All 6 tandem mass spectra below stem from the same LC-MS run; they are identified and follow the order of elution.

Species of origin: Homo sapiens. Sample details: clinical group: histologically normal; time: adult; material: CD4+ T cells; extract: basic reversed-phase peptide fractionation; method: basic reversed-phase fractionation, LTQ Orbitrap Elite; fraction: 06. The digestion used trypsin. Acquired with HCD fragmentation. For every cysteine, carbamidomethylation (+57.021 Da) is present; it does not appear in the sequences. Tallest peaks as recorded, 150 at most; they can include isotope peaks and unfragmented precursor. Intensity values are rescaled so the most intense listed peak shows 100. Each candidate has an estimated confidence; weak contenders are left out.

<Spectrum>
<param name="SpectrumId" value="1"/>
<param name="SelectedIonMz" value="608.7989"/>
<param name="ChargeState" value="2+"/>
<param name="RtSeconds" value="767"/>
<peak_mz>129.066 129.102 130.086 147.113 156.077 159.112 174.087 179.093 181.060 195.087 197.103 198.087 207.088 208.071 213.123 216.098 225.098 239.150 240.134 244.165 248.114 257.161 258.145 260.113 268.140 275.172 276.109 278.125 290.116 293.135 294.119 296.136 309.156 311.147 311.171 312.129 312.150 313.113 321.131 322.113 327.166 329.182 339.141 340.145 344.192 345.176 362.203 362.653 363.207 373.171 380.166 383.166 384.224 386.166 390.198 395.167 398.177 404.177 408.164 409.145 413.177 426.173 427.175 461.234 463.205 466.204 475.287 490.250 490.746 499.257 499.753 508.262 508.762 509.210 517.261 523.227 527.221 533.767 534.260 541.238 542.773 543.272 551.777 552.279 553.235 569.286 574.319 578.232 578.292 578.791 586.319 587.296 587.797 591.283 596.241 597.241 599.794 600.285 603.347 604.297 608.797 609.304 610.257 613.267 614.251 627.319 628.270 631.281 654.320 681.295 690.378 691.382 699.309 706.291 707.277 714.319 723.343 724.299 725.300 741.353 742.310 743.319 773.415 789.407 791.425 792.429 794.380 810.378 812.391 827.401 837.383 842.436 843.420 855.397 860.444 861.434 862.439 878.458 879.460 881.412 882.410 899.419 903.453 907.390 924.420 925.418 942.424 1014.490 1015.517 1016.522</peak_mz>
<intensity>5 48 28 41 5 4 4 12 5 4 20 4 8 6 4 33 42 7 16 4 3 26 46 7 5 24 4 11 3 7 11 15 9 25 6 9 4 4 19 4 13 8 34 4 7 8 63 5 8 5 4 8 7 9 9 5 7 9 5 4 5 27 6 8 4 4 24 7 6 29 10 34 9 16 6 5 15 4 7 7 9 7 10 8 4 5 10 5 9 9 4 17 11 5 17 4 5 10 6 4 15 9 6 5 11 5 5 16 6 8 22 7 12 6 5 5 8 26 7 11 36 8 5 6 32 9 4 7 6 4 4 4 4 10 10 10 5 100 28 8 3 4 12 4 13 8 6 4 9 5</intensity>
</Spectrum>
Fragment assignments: 147.113 -> y1 +K, 275.172 -> y2 +Q, 362.203 -> y3 +S, 475.287 -> y4 +L, 603.347 -> y5 +Q, 690.378 -> y6 +S, 791.425 -> y7 +T, 878.458 -> y8 +S, 1015.517 -> y9 +H, 508.262 -> y9^2+, 551.777 -> y10^2+ +S, 339.141 -> b3 +[+43.0058]-ASH, 426.173 -> b4 +S, 527.221 -> b5 +T, 614.251 -> b6 +S, 742.310 -> b7 +Q, 855.397 -> b8 +L, 942.424 -> b9 +S, 129.102 -> y1-H2O, 130.086 -> y1-NH3, 257.161 -> y2-H2O, 258.145 -> y2-NH3, 344.192 -> y3-H2O, 345.176 -> y3-NH3, 586.319 -> y5-NH3, 773.415 -> y7-H2O, 860.444 -> y8-H2O, 861.434 -> y8-NH3, 499.257 -> y9-H2O^2+, 542.773 -> y10-H2O^2+, 321.131 -> b3-H2O, 408.164 -> b4-H2O, 509.210 -> b5-H2O, 596.241 -> b6-H2O, 724.299 -> b7-H2O, 362.653 -> b7-H2O^2+, 837.383 -> b8-H2O, 924.420 -> b9-H2O, 463.205 -> b9-NH3^2+, 174.087 -> a2, 311.147 -> a3, 398.177 -> a4, 714.319 -> a7, 827.401 -> a8, 599.794 -> precursor-H2O^2+, 600.285 -> precursor-NH3^2+, 608.797 -> precursor^2+, 197.103 -> internal-SH-CO, 198.087 -> internal-SQ-H2O, 207.088 -> internal-SH-H2O, 216.098 -> internal-SQ, 225.098 -> internal-SH, 294.119 -> internal-SHS-H2O, 311.171 -> internal-SQL-H2O, 312.129 -> internal-SHS, 329.182 -> internal-SQL, 404.177 -> internal-STSQ, 413.177 -> internal-SHST, 312.150 -> a3 M+1, 340.145 -> b3 M+1, 363.207 -> y3 M+1, 427.175 -> b4 M+1, 508.762 -> y9^2+ M+1, 543.272 -> y10-H2O^2+ M+1, 552.279 -> y10^2+ M+1, 597.241 -> b6-H2O M+1, 609.304 -> precursor^2+ M+1, 691.382 -> y6 M+1, 725.300 -> b7-H2O M+1, 743.319 -> b7 M+1, 792.429 -> y7 M+1, 862.439 -> y8-NH3 M+1, 879.460 -> y8 M+1, 925.418 -> b9-H2O M+1, 1016.522 -> y9 M+1
Peptide matches:
1) [+43.0058]-ASHSTSQLSQK (0.99)
Molecular formula: C48H81N17O20
Theoretical neutral mass: 1215.5844 Da
Protein match: WD repeat-containing protein 37 (WDR37, Q9Y2I8)

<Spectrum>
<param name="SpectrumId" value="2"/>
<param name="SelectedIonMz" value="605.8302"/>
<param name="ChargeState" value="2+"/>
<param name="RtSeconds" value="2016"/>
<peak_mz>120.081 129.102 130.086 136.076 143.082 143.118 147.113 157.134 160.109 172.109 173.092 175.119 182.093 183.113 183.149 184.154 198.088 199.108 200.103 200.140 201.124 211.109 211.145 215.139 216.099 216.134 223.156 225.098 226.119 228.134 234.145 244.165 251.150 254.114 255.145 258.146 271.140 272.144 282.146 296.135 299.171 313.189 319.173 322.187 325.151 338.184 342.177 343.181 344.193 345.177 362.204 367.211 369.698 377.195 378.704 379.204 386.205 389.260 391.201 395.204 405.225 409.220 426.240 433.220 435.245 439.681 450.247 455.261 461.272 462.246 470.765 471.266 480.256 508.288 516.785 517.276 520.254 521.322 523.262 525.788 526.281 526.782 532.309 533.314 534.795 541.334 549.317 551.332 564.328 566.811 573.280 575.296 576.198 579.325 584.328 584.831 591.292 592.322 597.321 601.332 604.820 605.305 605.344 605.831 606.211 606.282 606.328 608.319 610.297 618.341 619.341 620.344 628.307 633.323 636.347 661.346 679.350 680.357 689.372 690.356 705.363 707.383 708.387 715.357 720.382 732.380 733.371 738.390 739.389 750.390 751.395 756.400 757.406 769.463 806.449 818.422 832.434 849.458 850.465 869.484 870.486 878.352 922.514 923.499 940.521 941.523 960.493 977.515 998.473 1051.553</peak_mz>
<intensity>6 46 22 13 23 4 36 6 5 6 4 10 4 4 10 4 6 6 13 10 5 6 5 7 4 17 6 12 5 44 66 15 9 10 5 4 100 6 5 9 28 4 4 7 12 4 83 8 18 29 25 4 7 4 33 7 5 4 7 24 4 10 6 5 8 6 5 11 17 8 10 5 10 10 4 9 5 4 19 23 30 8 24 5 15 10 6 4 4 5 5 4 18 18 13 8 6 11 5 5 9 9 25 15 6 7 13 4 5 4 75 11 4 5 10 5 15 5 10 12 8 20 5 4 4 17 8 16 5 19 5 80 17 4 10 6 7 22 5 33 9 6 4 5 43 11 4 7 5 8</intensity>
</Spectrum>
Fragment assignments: 147.113 -> y1 +K, 234.145 -> y2 +S, 362.204 -> y3 +Q, 461.272 -> y4 +V, 532.309 -> y5 +A, 619.341 -> y6 +S, 756.400 -> y7 +H, 378.704 -> y7^2+, 869.484 -> y8 +L, 435.245 -> y8^2+, 940.521 -> y9 +A, 470.765 -> y9^2+, 534.795 -> y10^2+ +Q, 143.082 -> b1 +[+43.0058]-V, 271.140 -> b2 +Q, 342.177 -> b3 +A, 455.261 -> b4 +L, 592.322 -> b5 +H, 679.350 -> b6 +S, 750.390 -> b7 +A, 849.458 -> b8 +V, 977.515 -> b9 +Q, 129.102 -> y1-H2O, 130.086 -> y1-NH3, 216.134 -> y2-H2O, 344.193 -> y3-H2O, 345.177 -> y3-NH3, 258.146 -> y5-NH3^2+, 601.332 -> y6-H2O, 738.390 -> y7-H2O, 369.698 -> y7-H2O^2+, 426.240 -> y8-H2O^2+, 922.514 -> y9-H2O, 923.499 -> y9-NH3, 1051.553 -> y10-NH3, 525.788 -> y10-H2O^2+, 526.281 -> y10-NH3^2+, 254.114 -> b2-NH3, 325.151 -> b3-NH3, 575.296 -> b5-NH3, 661.346 -> b6-H2O, 732.380 -> b7-H2O, 832.434 -> b8-NH3, 960.493 -> b9-NH3, 480.256 -> b9-H2O^2+, 564.328 -> a5, 597.321 -> precursor-NH3^2+, 605.831 -> precursor^2+, 172.109 -> internal-QA-CO, 198.088 -> internal-QS-H2O, 200.103 -> internal-QA, 200.140 -> internal-VQ-CO, 216.099 -> internal-QS, 223.156 -> internal-LH-CO, 225.098 -> internal-HS, 228.134 -> internal-VQ, 251.150 -> internal-LH, 296.135 -> internal-HSA, 299.171 -> internal-AVQ, 313.189 -> internal-QAL, 322.187 -> internal-ALH, 338.184 -> internal-LHS, 386.205 -> internal-SAVQ, 395.204 -> internal-HSAV, 409.220 -> internal-ALHS, 450.247 -> internal-QALH, 272.144 -> b2 M+1, 343.181 -> b3 M+1, 379.204 -> y7^2+ M+1, 471.266 -> y9^2+ M+1, 526.782 -> y10-NH3^2+ M+1, 533.314 -> y5 M+1, 606.328 -> precursor^2+ M+1, 620.344 -> y6 M+1, 680.357 -> b6 M+1, 739.389 -> y7-H2O M+1, 751.395 -> b7 M+1, 757.406 -> y7 M+1, 850.465 -> b8 M+1, 870.486 -> y8 M+1, 941.523 -> y9 M+1
Peptide matches:
1) [+43.0058]-VQALHSAVQSK (0.99)
Molecular formula: C51H87N17O17
Theoretical neutral mass: 1209.6466 Da
Protein match: Calpain-7 (CAPN7, Q9Y6W3)

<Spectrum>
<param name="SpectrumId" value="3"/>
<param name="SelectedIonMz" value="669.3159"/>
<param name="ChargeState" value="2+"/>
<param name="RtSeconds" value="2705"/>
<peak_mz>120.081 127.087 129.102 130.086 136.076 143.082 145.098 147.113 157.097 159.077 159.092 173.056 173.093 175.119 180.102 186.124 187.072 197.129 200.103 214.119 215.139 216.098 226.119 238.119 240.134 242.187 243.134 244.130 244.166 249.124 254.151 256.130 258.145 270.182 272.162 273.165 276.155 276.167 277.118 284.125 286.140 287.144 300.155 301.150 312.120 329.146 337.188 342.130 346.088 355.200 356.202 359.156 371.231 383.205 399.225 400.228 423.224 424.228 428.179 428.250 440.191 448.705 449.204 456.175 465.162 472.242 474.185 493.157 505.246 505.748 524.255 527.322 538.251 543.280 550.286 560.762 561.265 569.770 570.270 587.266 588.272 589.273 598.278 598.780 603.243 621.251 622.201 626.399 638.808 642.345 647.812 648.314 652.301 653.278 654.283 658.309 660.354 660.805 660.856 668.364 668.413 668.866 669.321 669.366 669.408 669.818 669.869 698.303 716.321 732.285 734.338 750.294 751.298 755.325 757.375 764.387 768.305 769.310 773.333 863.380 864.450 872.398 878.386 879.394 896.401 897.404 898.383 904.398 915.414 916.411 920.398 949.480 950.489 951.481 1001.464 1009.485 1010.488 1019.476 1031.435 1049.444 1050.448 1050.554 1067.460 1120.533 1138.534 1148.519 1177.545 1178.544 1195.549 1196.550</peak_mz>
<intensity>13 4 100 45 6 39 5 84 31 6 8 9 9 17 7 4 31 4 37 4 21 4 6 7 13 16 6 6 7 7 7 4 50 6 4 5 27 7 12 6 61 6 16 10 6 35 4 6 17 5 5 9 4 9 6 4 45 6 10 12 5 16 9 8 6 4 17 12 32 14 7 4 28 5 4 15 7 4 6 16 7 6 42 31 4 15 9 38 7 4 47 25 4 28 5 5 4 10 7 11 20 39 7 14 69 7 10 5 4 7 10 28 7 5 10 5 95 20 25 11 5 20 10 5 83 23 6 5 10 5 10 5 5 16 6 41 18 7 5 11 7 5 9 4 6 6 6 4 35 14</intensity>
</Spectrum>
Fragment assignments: 147.113 -> y1 +K, 276.155 -> y2 +E, 423.224 -> y3 +F, 538.251 -> y4 +D, 653.278 -> y5 +D, 768.305 -> y6 +D, 896.401 -> y7 +K, 448.705 -> y7^2+, 1009.485 -> y8 +L, 505.246 -> y8^2+, 1138.534 -> y9 +E, 569.770 -> y9^2+, 1195.549 -> y10 +G, 598.278 -> y10^2+, 143.082 -> b1 +[+43.0058]-V, 200.103 -> b2 +G, 329.146 -> b3 +E, 915.414 -> b8, 129.102 -> y1-H2O, 130.086 -> y1-NH3, 258.145 -> y2-H2O, 750.294 -> y6-H2O, 878.386 -> y7-H2O, 440.191 -> y7-NH3^2+, 560.762 -> y9-H2O^2+, 1177.545 -> y10-H2O, 898.383 -> b8-NH3, 301.150 -> a3, 660.805 -> precursor-NH3^2+, 159.077 -> internal-GE-CO, 187.072 -> internal-GE, 215.139 -> internal-EL-CO, 242.187 -> internal-LK, 243.134 -> internal-EL, 244.130 -> internal-KD, 249.124 -> internal-FE-CO, 277.118 -> internal-FE, 300.155 -> internal-GEL, 346.088 -> internal-DDD, 359.156 -> internal-KDD, 371.231 -> internal-ELK, 428.250 -> internal-GELK, 472.242 -> internal-LKDD, 474.185 -> internal-KDDD, 493.157 -> internal-DDDF, 120.081 -> immonium F, 424.228 -> y3 M+1, 449.204 -> y7^2+ M+1, 505.748 -> y8^2+ M+1, 561.265 -> y9-H2O^2+ M+1, 598.780 -> y10^2+ M+1, 654.283 -> y5 M+1, 751.298 -> y6-H2O M+1, 769.310 -> y6 M+1, 879.394 -> y7-H2O M+1, 897.404 -> y7 M+1, 916.411 -> b8 M+1, 1010.488 -> y8 M+1, 1178.544 -> y10-H2O M+1, 1196.550 -> y10 M+1
Peptide matches:
1) [+43.0058]-VGELKDDDFEK (0.99)
Molecular formula: C57H88N14O23
Theoretical neutral mass: 1336.6147 Da
Protein match: Dual specificity mitogen-activated protein kinase kinase 1 (MAP2K1, Q02750)

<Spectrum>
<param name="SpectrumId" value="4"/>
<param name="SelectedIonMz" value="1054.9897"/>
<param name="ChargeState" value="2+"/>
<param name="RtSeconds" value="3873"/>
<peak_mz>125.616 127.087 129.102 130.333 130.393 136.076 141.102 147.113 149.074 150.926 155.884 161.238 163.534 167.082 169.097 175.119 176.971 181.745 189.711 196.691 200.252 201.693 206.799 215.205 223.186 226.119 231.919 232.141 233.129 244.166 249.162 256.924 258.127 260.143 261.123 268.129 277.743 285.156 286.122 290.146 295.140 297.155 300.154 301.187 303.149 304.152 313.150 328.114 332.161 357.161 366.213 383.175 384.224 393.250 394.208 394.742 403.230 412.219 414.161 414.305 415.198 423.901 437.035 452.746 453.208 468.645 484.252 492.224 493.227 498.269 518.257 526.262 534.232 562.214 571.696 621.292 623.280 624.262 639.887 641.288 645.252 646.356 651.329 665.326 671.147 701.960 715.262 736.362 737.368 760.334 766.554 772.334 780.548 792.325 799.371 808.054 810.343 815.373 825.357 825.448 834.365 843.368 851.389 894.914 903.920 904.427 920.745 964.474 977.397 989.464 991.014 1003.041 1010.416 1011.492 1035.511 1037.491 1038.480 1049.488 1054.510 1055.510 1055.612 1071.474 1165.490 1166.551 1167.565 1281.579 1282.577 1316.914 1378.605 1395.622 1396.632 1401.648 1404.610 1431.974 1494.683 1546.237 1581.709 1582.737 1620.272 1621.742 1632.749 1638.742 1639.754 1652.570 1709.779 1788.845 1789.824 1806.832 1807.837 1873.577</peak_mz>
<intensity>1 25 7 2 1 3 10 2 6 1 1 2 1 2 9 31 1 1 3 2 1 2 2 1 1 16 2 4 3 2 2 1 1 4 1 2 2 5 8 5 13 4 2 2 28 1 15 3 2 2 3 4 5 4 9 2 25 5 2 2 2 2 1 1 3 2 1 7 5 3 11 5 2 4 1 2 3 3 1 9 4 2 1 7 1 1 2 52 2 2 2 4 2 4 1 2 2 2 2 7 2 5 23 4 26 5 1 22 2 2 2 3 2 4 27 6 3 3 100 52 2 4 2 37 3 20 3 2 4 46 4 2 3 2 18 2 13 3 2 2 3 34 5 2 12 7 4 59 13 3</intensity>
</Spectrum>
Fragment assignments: 175.119 -> y1 +R, 290.146 -> y2 +D, 403.230 -> y3 +L, 518.257 -> y4 +D, 665.326 -> y5 +F, 736.362 -> y6 +A, 851.389 -> y7 +D, 964.474 -> y8 +L, 1035.511 -> y9 +A, 1166.551 -> y10 +M, 1281.579 -> y11 +D, 641.288 -> y11^2+, 1395.622 -> y12 +N, 1494.683 -> y13 +V, 1581.709 -> y14 +S, 1638.742 -> y15 +G, 1709.779 -> y16 +A, 1806.832 -> y17 +P, 903.920 -> y17^2+, 303.149 -> b2 +[+43.0058]-MK, 834.365 -> y7-NH3, 1378.605 -> y12-NH3, 894.914 -> y17-H2O^2+, 286.122 -> b2-NH3, 383.175 -> b3-NH3, 621.292 -> b12-NH3^2+, 141.102 -> internal-PA-CO, 169.097 -> internal-PA, 226.119 -> internal-PAG, 300.154 -> internal-ALD, 313.150 -> internal-PAGS, 412.219 -> internal-PAGSV, 526.262 -> internal-PAGSVN, 304.152 -> b2 M+1, 737.368 -> y6 M+1, 904.427 -> y17^2+ M+1, 1282.577 -> y11 M+1, 1396.632 -> y12 M+1, 1639.754 -> y15 M+1, 1807.837 -> y17 M+1
Peptide matches:
1) [+43.0058]-MKPAGSVNDMALDAFDLDR (0.95)
Molecular formula: C88H141N25O31S2
Theoretical neutral mass: 2107.9667 Da
Protein match: Ena/VASP-like protein (EVL, Q9UI08)

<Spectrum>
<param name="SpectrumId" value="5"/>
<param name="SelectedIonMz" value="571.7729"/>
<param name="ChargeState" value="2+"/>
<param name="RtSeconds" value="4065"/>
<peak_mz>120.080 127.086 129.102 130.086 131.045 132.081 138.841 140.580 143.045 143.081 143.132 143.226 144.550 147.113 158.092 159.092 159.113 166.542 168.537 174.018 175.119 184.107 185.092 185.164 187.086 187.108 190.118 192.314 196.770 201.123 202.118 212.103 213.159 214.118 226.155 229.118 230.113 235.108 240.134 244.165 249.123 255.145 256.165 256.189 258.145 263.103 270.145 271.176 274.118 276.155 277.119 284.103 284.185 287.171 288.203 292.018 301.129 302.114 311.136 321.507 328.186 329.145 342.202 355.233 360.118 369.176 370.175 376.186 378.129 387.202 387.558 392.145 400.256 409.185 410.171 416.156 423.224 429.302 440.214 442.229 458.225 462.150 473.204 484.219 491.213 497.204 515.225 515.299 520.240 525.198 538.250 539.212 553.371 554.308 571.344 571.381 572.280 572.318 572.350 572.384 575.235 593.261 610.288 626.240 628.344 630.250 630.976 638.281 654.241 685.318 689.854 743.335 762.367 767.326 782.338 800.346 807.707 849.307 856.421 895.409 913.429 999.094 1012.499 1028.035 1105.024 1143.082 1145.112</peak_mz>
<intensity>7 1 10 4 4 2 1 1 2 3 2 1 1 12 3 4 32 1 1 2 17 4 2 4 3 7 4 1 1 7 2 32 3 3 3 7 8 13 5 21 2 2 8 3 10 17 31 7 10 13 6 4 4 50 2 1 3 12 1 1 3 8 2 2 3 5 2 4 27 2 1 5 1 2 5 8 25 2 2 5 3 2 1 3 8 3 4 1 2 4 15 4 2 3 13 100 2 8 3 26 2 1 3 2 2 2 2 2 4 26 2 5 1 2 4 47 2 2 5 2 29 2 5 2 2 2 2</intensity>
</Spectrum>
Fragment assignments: 147.113 -> y1 +K, 276.155 -> y2 +E, 423.224 -> y3 +F, 538.250 -> y4 +D, 685.318 -> y5 +F, 800.346 -> y6 +D, 913.429 -> y7 +L, 1012.499 -> y8 +V, 131.045 -> b1 +[+43.0058]-S, 230.113 -> b2 +V, 458.225 -> b4 +LD, 129.102 -> y1-H2O, 130.086 -> y1-NH3, 258.145 -> y2-H2O, 520.240 -> y4-H2O, 782.338 -> y6-H2O, 212.103 -> b2-H2O, 440.214 -> b4-H2O, 202.118 -> a2, 328.186 -> internal-VLD, 376.186 -> internal-LDF, 378.129 -> internal-DFD, 392.145 -> internal-DFE, 410.171 -> internal-FDF, 491.213 -> internal-LDFD, 525.198 -> internal-DFDF, 539.212 -> internal-FDFE, 120.080 -> immonium F
Peptide matches:
1) [+43.0058]-SVLDFDFEK (0.99)
Molecular formula: C52H75N11O18
Theoretical neutral mass: 1141.5292 Da
Protein match: Ubiquitin carboxyl-terminal hydrolase 39 (USP39, Q53GS9)

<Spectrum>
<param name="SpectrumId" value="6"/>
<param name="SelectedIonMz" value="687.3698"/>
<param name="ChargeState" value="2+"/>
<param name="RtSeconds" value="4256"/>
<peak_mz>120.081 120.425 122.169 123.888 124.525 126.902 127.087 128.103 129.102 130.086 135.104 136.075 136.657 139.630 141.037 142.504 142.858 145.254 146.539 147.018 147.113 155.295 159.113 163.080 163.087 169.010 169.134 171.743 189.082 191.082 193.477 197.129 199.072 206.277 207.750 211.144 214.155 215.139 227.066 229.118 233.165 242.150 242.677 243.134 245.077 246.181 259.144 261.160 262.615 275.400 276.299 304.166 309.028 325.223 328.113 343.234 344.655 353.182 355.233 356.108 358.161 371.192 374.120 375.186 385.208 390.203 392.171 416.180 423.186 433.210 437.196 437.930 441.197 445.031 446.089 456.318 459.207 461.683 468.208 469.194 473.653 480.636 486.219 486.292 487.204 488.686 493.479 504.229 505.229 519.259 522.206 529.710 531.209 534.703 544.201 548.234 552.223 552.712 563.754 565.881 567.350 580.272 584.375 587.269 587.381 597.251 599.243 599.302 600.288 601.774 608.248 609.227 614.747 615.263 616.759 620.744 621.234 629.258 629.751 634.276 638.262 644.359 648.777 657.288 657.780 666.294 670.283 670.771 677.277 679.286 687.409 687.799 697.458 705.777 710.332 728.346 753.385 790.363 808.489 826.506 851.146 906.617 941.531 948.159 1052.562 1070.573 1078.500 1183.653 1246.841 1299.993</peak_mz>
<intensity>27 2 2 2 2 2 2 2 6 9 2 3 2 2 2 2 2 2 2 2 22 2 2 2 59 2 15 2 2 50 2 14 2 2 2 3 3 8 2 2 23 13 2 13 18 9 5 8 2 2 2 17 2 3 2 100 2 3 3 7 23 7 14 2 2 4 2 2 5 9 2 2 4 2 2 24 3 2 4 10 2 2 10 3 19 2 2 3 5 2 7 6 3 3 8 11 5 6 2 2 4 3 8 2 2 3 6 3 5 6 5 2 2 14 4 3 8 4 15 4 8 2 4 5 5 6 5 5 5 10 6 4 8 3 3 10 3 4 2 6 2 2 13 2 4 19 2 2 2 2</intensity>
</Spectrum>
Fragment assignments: 147.113 -> y1 +K, 246.181 -> y2 +V, 343.234 -> y3 +P, 456.318 -> y4 +I, 584.375 -> y5 +Q, 697.458 -> y6 +L, 826.506 -> y7 +E, 941.531 -> y8 +D, 1070.573 -> y9 +E, 1183.653 -> y10 +I, 191.082 -> b1 +[+43.0058]-F, 304.166 -> b2 +I, 433.210 -> b3 +E, 548.234 -> b4 +D, 677.277 -> b5 +E, 790.363 -> b6 +L, 129.102 -> y1-H2O, 130.086 -> y1-NH3, 325.223 -> y3-H2O, 567.350 -> y5-NH3, 808.489 -> y7-H2O, 1052.562 -> y9-H2O, 163.087 -> a1, 169.134 -> internal-PV-CO, 197.129 -> internal-PV, 211.144 -> internal-IP, 214.155 -> internal-LQ-CO, 215.139 -> internal-IE-CO, 227.066 -> internal-ED-H2O, 242.150 -> internal-LQ, 243.134 -> internal-IE, 245.077 -> internal-ED, 353.182 -> internal-ELQ-H2O, 355.233 -> internal-LQI, 356.108 -> internal-EDE-H2O, 358.161 -> internal-IED, 371.192 -> internal-ELQ, 374.120 -> internal-EDE, 486.219 -> internal-DELQ, 487.204 -> internal-IEDE, 120.081 -> immonium F
Peptide matches:
1) [+43.0058]-FIEDELQIPVK (0.99)
Molecular formula: C63H100N14O20
Theoretical neutral mass: 1372.7238 Da
Protein match: Adenylosuccinate synthetase isozyme 2 (ADSS2, P30520)